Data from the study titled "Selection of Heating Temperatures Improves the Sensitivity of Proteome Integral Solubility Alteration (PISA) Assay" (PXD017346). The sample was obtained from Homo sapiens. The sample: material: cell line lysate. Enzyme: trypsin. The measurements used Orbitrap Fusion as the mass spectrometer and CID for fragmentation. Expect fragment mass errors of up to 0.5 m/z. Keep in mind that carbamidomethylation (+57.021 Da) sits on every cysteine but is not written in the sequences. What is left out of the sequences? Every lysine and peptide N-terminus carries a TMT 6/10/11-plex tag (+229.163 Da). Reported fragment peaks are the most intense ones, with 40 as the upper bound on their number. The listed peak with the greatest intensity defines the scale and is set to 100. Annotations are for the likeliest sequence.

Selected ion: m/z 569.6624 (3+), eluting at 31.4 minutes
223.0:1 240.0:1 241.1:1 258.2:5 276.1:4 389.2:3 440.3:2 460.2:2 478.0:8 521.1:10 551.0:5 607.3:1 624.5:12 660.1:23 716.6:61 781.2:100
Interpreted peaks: 276.1 is y2, 389.2 is y3, 460.2 is y4, 607.3 is y5, 551.0 is b6(2+), 624.5 is b7(2+), 660.1 is b8(2+), 716.6 is b9(2+), 781.2 is b10(2+), 258.2 is y2-18
Sequence: VGKDELFALEQ
Conf.: 99%
Could also be: none
Mods: only the fixed ones; Elemental formula: C72[13C]8H129N15[15N]2O23; Precursor mass error: -0.2 ppm; Precursor neutral mass: 1705.965 Da; Specificity: one end was not made by the enzyme; Order taken from the database: V1-L6